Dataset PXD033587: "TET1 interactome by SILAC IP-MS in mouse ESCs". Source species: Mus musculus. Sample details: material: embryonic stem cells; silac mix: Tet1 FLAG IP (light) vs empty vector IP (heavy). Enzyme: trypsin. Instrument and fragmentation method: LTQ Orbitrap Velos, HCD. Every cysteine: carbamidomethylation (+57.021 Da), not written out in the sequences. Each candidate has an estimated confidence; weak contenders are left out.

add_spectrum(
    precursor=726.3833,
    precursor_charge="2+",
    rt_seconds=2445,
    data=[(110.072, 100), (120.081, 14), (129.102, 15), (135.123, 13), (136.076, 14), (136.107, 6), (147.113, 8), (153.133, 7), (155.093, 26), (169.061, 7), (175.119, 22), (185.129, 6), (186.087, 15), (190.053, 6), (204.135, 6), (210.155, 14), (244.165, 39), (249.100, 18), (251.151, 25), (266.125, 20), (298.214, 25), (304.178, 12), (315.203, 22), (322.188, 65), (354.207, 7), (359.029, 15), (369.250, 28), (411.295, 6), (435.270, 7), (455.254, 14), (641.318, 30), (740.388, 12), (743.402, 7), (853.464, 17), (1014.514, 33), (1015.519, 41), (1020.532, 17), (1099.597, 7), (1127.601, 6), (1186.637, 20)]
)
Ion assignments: 110.072 imm(H), 641.318 y7, 369.250 VLVG internal, 266.125 b2, 1186.637 y12, 249.100 b2-NH3, 853.464 y9, 210.155 y2, 120.081 imm(F), 455.254 y5, 135.123 y1-H2O, 740.388 y8, 1099.597 y11, 153.133 y1, 354.207 y4, 136.107 y1-NH3
Likeliest peptide: HQSFVLVGETGSGK[Label:13C(6)]
Probability: 99%
Formula: C57[13C]6H100N18O21
Matched intensity: 42%
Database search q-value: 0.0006
Protein: ATP-dependent RNA helicase DHX15 (Dhx15, O35286)
Residues: 153-166
Species: Mus musculus
Neutral mass: 1450.752 Da